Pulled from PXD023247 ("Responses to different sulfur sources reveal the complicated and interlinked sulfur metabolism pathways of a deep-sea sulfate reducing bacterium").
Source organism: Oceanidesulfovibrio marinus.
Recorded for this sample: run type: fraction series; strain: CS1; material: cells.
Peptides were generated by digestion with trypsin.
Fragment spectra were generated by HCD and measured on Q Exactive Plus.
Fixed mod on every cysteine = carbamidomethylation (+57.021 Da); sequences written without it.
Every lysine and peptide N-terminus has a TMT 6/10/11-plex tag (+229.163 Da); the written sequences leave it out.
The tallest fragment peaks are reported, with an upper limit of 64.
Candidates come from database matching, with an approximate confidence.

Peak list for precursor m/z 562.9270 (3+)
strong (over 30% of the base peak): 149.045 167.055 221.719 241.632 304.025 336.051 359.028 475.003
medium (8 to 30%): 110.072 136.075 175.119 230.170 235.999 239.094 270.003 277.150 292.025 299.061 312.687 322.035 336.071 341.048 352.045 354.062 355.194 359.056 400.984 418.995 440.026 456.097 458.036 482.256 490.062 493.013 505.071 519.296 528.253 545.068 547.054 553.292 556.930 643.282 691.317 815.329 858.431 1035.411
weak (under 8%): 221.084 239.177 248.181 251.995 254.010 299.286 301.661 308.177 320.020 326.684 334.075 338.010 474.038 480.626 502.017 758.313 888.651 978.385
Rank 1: DHAVGYGDDEHSR
Confidence: confident
Close rivals: none in contention
Mods: only the fixed ones | Monoisotopic mass: 1685.7597 Da | Intensity explained: 25% | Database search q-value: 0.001 | Protein: Threonine aldolase (DQK91_20705, A0A6P1ZE43)
Peak identities: immonium H 110.07; immonium Y 136.08; y1 175.12; tag ion 230.17; b2(2+) 241.63; b3(2+) 277.15; b4(2+) 326.68; b5(2+) 355.19; b2 482.26; y4 528.25; b3 553.29; parent-H2O(3+) 556.93; y5 643.28; y6 758.31; y7 815.33; y8 978.39; y9 1035.41